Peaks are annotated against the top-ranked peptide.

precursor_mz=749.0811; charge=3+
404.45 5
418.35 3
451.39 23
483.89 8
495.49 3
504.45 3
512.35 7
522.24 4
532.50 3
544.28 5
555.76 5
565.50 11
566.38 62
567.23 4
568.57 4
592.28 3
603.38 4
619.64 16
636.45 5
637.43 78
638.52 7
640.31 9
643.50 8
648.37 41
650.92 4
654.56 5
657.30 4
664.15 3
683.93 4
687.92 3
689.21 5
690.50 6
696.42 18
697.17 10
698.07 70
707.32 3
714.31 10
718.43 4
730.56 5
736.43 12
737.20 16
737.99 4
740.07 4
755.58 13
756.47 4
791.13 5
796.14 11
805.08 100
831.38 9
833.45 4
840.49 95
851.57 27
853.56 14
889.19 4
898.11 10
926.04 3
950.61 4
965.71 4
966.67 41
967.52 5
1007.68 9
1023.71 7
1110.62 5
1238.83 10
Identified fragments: 451.39 (y1 +K[TMTpro]); 566.38 (y2 +D); 637.43 (y3 +A); 736.43 (y4 +V); 851.57 (y5 +D); 950.61 (y6 +V); 1007.68 (y7 +G); 568.57 (y8++ +Q); 640.31 (y10++ +GS); 697.17 (y11++ +I); 404.45 (b1 +[TMTpro]-V); 532.50 (b2 +Q); 690.50 (b4 +AS); 853.56 (b5 +Y); 966.67 (b6 +I); 1023.71 (b7 +G); 1110.62 (b8 +S); 1238.83 (b9 +Q); 648.37 (b10++ +G); 698.07 (b11++ +V); 755.58 (b12++ +D); 805.08 (b13++ +V); 840.49 (b14++ +A); 898.11 (b15++ +D); 796.14 (b13-H2O++); 567.23 (y2 13C); 638.52 (y3 13C); 967.52 (b6 13C)
Match: [TMTpro]-VQASYIGSQGVDVADK[TMTpro]
Est. probability: 99%
Formula: C86[13C]14H163N21[15N]4O32
Matched intensity: 77%
Bond coverage: 14 of 15
Protein: ATP-dependent zinc metalloprotease FtsH (ftsH, A0A5P2ATU7)
Observed mass: 2244.221 Da

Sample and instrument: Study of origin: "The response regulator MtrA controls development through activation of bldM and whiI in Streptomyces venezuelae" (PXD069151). The sample comes from Streptomyces venezuelae. Sample details: strain: NRRL B-65442; material: mycelium from agar colonies; time: 5 days; mixed channels: wild type and mtrA deletion, each on MYM agar and R2YE agar; genome: NZ_CP018074.1. The protease here was trypsin. How were the spectra acquired? On Orbitrap Eclipse, using CID. Fragments were measured at unit resolution, so match them within 0.5 m/z.